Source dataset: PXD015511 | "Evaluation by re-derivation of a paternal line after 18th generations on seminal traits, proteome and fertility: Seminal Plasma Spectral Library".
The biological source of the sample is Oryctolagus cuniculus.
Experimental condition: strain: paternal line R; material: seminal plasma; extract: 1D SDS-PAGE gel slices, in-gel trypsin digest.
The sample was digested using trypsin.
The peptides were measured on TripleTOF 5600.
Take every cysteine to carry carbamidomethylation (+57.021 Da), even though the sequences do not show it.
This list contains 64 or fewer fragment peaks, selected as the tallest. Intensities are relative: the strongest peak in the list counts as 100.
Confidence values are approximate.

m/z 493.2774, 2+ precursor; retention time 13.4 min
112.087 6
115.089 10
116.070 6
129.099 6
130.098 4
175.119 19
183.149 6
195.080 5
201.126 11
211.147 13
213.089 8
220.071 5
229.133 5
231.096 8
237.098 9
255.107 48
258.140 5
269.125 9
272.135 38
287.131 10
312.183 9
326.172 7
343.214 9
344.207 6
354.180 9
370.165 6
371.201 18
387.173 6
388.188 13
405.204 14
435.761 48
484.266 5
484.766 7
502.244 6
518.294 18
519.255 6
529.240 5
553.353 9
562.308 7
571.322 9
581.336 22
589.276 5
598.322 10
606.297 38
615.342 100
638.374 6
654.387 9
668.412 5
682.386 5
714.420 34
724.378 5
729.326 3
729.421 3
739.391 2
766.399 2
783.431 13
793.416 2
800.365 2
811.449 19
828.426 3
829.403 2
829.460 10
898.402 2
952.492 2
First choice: DRVPLTER [0.90]
Mods: none
Molecular formula: C41H72N14O14
Error: +5.1 ppm
Matched intensity: 60%
Bond coverage: 7 of 7
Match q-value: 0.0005
Measured neutral mass: 984.540 Da
Order not fixed by the main ion series: none
Assignments:
y1+	175.119
y3+	405.204
y4+	518.294
y5+	615.342
y6+	714.420
y7++	435.761
b2+	272.135
b3+	371.201
b5+	581.336
b6+	682.386
y2-NH3+	287.131
y3-NH3+	388.188
y5-NH3+	598.322
b2-NH3+	255.107
b3-NH3+	354.180
b7-H2O+	793.416
a3+	343.214
a6+	654.387
prec-H2O++	484.266
prec-NH3++	484.766
int(TE-H2O)	213.089
int(TE)	231.096
immonium R-NH3	112.087